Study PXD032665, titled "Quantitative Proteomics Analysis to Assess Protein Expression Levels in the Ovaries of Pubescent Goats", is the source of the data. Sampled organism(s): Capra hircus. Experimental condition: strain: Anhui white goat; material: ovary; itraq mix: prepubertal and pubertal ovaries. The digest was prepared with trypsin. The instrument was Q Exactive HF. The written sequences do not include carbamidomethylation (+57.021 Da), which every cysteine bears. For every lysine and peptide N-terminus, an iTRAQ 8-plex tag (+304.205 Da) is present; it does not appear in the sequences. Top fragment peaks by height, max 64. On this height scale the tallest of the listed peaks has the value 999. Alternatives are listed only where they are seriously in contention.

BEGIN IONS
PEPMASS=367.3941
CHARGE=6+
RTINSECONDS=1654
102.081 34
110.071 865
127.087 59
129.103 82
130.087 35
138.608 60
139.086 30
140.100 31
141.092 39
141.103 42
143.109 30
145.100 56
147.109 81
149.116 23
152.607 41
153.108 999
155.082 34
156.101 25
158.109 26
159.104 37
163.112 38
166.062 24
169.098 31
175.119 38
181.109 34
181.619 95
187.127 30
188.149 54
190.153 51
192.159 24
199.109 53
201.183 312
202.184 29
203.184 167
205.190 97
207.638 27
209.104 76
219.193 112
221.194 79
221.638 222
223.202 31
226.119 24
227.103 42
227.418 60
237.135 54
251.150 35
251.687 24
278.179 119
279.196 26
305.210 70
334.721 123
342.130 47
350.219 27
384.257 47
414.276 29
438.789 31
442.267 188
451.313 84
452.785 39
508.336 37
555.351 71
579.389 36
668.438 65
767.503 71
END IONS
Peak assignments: 451.313 is y1; 442.267 is b1; 221.638 is b1++; 555.351 is b2; 278.179 is b2++; 668.438 is b3; 334.721 is b3++; 767.503 is b4; 384.257 is b4++; 452.785 is b5++; 414.276 is a1; 350.219 is int(LVH); 110.071 is imm. H; 305.210 is whole tag
Sequence: HLLVHAPEDKK
Chance of being right: 95%
Formula: C79[13C]21H167N26[15N]3O25 | Theoretical neutral mass: 2198.3304 Da | Error: -4.3 ppm | Bond coverage: 6 of 10 | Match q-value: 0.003 | Neutral mass: 2198.321 Da | Stretches of unproven order: A6-K10